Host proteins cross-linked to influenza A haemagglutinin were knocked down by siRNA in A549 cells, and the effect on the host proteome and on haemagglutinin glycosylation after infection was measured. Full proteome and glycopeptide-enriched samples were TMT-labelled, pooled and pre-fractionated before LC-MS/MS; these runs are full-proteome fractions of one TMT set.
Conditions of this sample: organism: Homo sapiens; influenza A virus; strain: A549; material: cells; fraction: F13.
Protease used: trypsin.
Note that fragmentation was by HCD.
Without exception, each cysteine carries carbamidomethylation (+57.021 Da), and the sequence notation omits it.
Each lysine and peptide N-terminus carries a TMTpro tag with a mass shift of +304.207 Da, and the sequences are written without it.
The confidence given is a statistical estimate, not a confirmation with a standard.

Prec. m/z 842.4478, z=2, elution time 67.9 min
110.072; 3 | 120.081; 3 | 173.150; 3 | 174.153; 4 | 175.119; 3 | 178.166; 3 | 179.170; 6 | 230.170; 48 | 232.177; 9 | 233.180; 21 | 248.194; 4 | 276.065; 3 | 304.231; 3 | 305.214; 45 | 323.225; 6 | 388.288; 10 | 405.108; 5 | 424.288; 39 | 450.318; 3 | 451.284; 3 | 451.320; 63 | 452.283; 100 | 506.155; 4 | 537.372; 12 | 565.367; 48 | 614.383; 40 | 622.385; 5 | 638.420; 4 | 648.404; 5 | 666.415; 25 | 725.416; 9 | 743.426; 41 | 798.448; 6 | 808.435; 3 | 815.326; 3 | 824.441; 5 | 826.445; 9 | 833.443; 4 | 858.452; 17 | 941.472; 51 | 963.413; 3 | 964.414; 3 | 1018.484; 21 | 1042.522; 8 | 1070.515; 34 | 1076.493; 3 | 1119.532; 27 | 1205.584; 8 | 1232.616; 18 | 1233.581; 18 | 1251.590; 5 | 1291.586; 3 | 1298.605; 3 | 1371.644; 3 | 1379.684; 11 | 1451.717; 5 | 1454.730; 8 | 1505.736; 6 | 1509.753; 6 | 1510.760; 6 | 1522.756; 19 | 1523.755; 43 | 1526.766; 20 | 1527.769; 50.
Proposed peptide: FLTCDEYK
Posterior probability: 0.99
Other contenders: none found
Molecular formula: C64[13C]14H120N12[15N]4O22S
Protein: Inositol 1,4,5-trisphosphate-gated calcium channel ITPR3 (ITPR3, Q14573)
Taxon: Homo sapiens
Order not fixed by the main ion series: none
Peak labels:
110.072; 3 (unknown) | 120.081; 3 (imm(F)) | 173.150; 3 (unknown) | 174.153; 4 (unknown) | 175.119; 3 (unknown) | 178.166; 3 (unknown) | 179.170; 6 (unknown) | 230.170; 48 (unknown) | 232.177; 9 (unknown) | 233.180; 21 (unknown) | 248.194; 4 (unknown) | 276.065; 3 (int CD) | 304.231; 3 (unknown) | 305.214; 45 (intact tag) | 323.225; 6 (unknown) | 388.288; 10 (unknown) | 405.108; 5 (int CDE) | 424.288; 39 (a1) | 450.318; 3 (unknown) | 451.284; 3 (unknown) | 451.320; 63 (y1) | 452.283; 100 (b1) | 506.155; 4 (int TCDE) | 537.372; 12 (a2) | 565.367; 48 (b2) | 614.383; 40 (y2) | 622.385; 5 (unknown) | 638.420; 4 (a3) | 648.404; 5 (b3-H2O) | 666.415; 25 (b3) | 725.416; 9 (y3-H2O) | 743.426; 41 (y3) | 798.448; 6 (a4) | 808.435; 3 (b4-H2O) | 815.326; 3 (unknown) | 824.441; 5 (unknown) | 826.445; 9 (b4) | 833.443; 4 (precursor-H2O++) | 858.452; 17 (y4) | 941.472; 51 (b5) | 963.413; 3 (unknown) | 964.414; 3 (unknown) | 1018.484; 21 (y5) | 1042.522; 8 (a6) | 1070.515; 34 (b6) | 1076.493; 3 (unknown) | 1119.532; 27 (y6) | 1205.584; 8 (a7) | 1232.616; 18 (y7) | 1233.581; 18 (b7) | 1251.590; 5 (unknown) | 1291.586; 3 (unknown) | 1298.605; 3 (unknown) | 1371.644; 3 (unknown) | 1379.684; 11 (unknown) | 1451.717; 5 (unknown) | 1454.730; 8 (unknown) | 1505.736; 6 (unknown) | 1509.753; 6 (unknown) | 1510.760; 6 (unknown) | 1522.756; 19 (unknown) | 1523.755; 43 (unknown) | 1526.766; 20 (unknown) | 1527.769; 50 (unknown).